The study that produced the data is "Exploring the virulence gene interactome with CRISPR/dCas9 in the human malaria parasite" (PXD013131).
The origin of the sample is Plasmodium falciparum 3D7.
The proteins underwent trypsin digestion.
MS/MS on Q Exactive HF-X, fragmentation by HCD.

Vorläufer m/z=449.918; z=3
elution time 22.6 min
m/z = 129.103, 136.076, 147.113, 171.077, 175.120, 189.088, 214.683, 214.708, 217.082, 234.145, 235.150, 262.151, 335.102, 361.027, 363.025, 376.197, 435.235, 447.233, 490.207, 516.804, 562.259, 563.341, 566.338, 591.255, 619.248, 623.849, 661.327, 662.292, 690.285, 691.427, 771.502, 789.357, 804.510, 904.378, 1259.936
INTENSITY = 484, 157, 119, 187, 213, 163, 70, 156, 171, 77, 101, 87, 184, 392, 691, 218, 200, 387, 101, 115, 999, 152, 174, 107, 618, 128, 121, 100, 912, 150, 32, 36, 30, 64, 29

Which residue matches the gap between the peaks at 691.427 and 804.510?
The spacing of 113.083 matches leucine or isoleucine (L/I), whose residue mass is 113.084.

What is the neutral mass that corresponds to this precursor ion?
With 1.00728 as the proton mass, (m/z − 1.00728) × 3 = 1346.732 Da.

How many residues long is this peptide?
Residues: 11.

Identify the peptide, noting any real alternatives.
{"TDVNNLKKPYR": "99%"}

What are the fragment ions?
immonium Y = 136.08, y1 = 175.12, a2 = 189.09, b2 = 217.08, y3 = 435.24, y8(2+) = 516.80, y9(2+) = 566.34, y10(2+) = 623.85, y5 = 691.43, y6 = 804.51

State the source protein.
Signal recognition particle subunit SRP68 (PF3D7_0621900, C6KT56), residues 171 to 181.

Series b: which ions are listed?
b2.

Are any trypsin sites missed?
It contains 1, located after K7.

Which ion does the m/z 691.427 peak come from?
Ion y5 is the peak at m/z 691.427: the last 5 residues (KKPYR), charge 1+.